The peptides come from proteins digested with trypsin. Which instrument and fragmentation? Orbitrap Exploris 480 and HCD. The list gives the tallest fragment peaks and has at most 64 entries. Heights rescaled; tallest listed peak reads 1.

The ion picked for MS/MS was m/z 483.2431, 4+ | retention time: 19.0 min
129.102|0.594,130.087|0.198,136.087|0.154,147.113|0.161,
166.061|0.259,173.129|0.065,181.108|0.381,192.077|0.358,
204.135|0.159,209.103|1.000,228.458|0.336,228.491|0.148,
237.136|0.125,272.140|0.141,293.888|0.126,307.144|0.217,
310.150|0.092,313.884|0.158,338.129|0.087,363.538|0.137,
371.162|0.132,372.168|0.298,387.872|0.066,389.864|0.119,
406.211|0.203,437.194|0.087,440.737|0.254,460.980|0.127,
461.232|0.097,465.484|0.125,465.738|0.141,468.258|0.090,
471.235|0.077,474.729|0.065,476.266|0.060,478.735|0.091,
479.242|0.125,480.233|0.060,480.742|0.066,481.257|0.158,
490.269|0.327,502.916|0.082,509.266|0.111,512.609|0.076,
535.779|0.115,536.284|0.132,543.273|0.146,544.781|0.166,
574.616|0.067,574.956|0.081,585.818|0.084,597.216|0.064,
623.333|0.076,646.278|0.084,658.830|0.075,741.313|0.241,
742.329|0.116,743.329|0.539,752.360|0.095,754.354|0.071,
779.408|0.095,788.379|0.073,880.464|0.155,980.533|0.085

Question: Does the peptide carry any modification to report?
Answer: No reportable modification.

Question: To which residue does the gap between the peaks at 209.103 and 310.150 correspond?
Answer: The residue matching the gap of 101.047 is threonine (T), residue mass 101.048.

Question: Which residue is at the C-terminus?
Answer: K (lysine).

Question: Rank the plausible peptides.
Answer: AHTVRHEEKVPCHVCGK
Match probability: 99%
Close rivals: none found

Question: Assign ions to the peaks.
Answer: 129.10 = y1-H2O | 130.09 = y1-NH3 | 147.11 = y1 | 181.11 = a2 | 204.14 = y2 | 209.10 = b2 | 237.14 = int HV | 272.14 = y5 2+ | 307.14 = y3 | 310.15 = b3 | 338.13 = int PCH | 372.17 = y7 2+ | 406.21 = y4 | 437.19 = int VPCH | 465.48 = y16 4+ | 465.74 = y16 4+ iso1 | 478.74 = prec-H2O 4+ | 480.74 = b8 2+ | 535.78 = b9-H2O 2+ | 536.28 = b9-H2O 2+ iso1 | 543.27 = y5 | 544.78 = b9 2+ | 574.62 = y15 3+ | 646.28 = y6 | 743.33 = y7 | 752.36 = y13-H2O 2+ | 754.35 = b13-NH3 2+